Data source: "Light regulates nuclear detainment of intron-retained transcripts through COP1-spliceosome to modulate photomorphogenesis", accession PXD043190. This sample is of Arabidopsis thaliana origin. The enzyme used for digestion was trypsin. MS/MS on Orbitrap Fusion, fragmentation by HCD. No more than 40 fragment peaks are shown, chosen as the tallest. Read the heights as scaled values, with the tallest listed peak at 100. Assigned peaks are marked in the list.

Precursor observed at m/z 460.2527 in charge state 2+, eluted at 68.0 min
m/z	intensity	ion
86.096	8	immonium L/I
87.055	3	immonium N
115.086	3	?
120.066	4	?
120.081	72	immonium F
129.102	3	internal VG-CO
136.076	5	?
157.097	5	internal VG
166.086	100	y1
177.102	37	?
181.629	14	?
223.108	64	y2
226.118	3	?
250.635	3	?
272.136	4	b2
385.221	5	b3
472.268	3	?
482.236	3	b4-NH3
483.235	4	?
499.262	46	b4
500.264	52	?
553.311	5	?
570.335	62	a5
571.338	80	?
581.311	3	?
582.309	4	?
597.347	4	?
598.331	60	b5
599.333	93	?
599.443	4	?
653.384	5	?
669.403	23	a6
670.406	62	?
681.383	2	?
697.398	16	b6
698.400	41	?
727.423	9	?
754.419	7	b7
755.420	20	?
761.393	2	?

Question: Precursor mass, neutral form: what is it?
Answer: Take the m/z, subtract 1.00728, multiply what remains by 2, and you get 918.491 Da.

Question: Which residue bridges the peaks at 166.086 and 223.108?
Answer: Gap 57.022: glycine (G), residue mass 57.021.

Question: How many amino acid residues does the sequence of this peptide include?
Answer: Length: 8 residues.

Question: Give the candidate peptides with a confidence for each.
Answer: RDLNVVGF
Certainty: 0.99
Lower-ranked matches: none in contention

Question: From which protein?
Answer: Photosystem I subunit O (PSAO, Q949Q5), residues 59 to 66 (not unique: other genes encoding it, 1).